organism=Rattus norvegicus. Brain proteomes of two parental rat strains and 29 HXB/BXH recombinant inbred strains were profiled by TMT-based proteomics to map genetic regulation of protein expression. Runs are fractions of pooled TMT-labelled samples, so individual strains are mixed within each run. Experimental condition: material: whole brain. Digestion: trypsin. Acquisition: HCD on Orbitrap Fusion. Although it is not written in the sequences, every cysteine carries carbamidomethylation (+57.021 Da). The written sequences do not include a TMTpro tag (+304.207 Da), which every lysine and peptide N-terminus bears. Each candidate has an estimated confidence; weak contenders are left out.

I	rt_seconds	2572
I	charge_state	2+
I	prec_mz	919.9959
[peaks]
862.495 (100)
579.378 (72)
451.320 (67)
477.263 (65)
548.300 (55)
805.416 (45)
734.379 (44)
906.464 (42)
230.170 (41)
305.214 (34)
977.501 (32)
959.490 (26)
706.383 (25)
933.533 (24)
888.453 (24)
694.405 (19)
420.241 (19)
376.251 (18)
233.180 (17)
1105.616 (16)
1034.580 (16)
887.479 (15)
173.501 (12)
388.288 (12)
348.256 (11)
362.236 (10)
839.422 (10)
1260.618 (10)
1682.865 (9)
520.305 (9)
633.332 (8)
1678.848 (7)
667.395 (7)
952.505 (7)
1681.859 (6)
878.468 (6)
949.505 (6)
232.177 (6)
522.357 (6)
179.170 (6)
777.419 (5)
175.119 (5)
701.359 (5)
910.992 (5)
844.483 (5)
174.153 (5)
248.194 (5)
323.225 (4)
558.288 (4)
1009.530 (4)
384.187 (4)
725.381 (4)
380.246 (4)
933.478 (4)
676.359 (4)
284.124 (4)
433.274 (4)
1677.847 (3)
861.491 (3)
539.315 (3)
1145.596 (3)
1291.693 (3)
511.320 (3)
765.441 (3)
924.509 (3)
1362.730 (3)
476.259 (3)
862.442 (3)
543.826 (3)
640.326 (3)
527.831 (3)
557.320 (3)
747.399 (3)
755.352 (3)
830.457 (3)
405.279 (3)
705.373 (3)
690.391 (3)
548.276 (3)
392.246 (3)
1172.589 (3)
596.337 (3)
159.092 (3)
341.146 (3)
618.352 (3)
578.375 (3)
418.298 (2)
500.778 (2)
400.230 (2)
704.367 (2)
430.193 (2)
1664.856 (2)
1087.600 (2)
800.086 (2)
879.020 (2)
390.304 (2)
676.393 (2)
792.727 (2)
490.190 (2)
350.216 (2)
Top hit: GDAWATAPADGAK 99%
Bonds covered: 12 of 12 | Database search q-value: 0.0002
Annotated peaks:
862.495 → y6
579.378 → y3
451.320 → y1
477.263 → b2
548.300 → b3
805.416 → b5
734.379 → b4
906.464 → b6
305.214 → whole tag
977.501 → b7
959.490 → b7-H2O
706.383 → a4
933.533 → y7
888.453 → b6-H2O
694.405 → y4
1105.616 → y9
1034.580 → y8
362.236 → b1
1260.618 → b10
520.305 → a3
878.468 → a6
949.505 → a7
522.357 → y2
777.419 → a5
910.992 → p-H2O++
844.483 → y6-H2O
284.124 → internal PAD
1145.596 → b9
1291.693 → y10
765.441 → y5
1362.730 → y11
159.092 → imm. W
341.146 → internal PADG
1087.600 → y9-H2O
676.393 → y4-H2O